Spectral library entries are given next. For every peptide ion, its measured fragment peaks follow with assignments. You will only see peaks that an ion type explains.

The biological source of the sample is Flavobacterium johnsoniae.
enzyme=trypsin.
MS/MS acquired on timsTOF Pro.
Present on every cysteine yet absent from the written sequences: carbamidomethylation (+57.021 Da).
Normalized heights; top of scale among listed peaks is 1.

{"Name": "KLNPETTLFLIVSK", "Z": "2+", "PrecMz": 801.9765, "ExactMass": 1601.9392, "productMz": [242.184, 333.216, 339.204, 522.789, 615.862, 624.360, 635.867, 672.386, 706.448, 793.475, 897.507, 1021.631, 1150.656, 1157.668, 1602.950], "relInt": [0.01, 0.01, 0.03, 0.02, 0.01, 0.02, 0.01, 0.02, 0.01, 0.02, 0.03, 0.02, 0.01, 0.05, 1.00], "assignment": ["b2", "y3", "b3-NH3", "b9 2+", "y11-NH3 2+", "y11 2+", "b11 2+", "y12-H2O 2+", "y6", "precursor-NH3 2+", "b8", "y9", "y10", "b10", "precursor"]}
Certainty: 99%